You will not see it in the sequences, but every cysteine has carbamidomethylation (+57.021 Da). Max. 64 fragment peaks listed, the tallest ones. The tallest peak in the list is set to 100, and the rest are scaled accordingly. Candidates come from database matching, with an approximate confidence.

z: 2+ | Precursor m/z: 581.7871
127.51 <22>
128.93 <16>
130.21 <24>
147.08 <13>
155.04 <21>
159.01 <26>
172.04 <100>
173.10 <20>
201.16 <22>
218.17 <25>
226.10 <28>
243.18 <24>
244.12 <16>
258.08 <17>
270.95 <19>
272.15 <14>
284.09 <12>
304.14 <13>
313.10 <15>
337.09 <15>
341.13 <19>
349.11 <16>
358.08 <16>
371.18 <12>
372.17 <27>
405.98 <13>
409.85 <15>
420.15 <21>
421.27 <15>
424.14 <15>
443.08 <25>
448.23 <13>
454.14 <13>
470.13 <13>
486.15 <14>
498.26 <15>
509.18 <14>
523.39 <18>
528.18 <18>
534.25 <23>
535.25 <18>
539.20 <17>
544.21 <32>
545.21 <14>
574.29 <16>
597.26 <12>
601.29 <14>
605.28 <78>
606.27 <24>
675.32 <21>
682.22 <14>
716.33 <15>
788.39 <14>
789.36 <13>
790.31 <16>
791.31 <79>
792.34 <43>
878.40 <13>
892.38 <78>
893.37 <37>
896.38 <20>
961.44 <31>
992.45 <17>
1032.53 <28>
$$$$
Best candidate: GNVTWANAMAK (0.99)
Modifications: none
Elemental formula: C50H79N15O15S
Calculated mass: 1161.5601 Da
Matched intensity: 47%
Bond coverage: 9 of 10
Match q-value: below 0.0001
Protein: Twitching motility protein (Tery_1747, Q114R7)
Protein positions: 331-341
Taxon: Trichodesmium erythraeum
Observed mass: 1161.560 Da
What each peak is:
- 147.08: y1
- 155.04: b2-NH3
- 159.01: Imm-W
- 172.04: b2
- 218.17: y2
- 243.18: a3
- 349.11: y3
- 372.17: b4
- 420.15: y4
- 534.25: y5
- 544.21: y10-H2O^2
- 601.29: a6
- 605.28: y6
- 606.27: y6 iso1
- 791.31: y7
- 792.34: y7 iso1
- 892.38: y8
- 893.37: y8 iso1

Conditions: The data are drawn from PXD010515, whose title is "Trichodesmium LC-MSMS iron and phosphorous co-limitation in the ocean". Sample source (organism): Trichodesmium erythraeum IMS101. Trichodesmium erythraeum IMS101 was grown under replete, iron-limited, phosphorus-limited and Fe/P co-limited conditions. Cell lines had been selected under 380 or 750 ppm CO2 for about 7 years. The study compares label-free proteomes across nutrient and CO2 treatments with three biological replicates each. The sample: strain: IMS101. enzyme=trypsin. The data come from Orbitrap Fusion. MS2 resolution: low (0.5 m/z tolerance).